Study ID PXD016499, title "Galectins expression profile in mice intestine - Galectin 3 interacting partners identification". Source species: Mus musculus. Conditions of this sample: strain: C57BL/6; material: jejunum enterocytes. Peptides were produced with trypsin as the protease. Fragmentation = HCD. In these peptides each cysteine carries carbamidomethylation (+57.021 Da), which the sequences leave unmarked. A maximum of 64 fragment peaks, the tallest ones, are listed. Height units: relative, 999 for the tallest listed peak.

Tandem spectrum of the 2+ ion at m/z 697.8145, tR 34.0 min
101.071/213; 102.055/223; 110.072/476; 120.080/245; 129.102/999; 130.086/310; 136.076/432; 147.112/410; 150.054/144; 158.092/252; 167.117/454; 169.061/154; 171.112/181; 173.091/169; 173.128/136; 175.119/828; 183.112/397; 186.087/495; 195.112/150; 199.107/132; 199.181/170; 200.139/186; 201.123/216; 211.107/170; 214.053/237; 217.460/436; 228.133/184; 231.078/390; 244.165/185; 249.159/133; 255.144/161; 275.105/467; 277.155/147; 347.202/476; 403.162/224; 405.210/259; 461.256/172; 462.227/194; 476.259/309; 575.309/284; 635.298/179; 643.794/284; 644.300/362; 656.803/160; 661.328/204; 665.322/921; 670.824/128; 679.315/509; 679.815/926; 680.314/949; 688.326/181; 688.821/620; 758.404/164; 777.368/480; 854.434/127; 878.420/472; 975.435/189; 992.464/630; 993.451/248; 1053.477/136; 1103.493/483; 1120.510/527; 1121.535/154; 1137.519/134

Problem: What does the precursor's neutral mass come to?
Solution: Mass (neutral) 1393.614 Da, computed as (m/z − 1.00728) × 2.

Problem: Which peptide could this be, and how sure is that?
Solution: (+26)-TM(ox)QNTSDLDTAR (prob. 85%); else other (prob. 15%)

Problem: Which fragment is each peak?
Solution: 101.071 (Q immonium); 158.092 (y1-NH3+); 175.119 (y1+); 211.107 (b2-CH4SO+); 275.105 (b2+); 347.202 (y3+); 403.162 (b3+); 462.227 (y4+); 575.309 (y5+); 777.368 (y7+); 878.420 (y8+); 975.435 (y9-NH3+); 992.464 (y9+); 1103.493 (y10-NH3+); 1120.510 (y10+)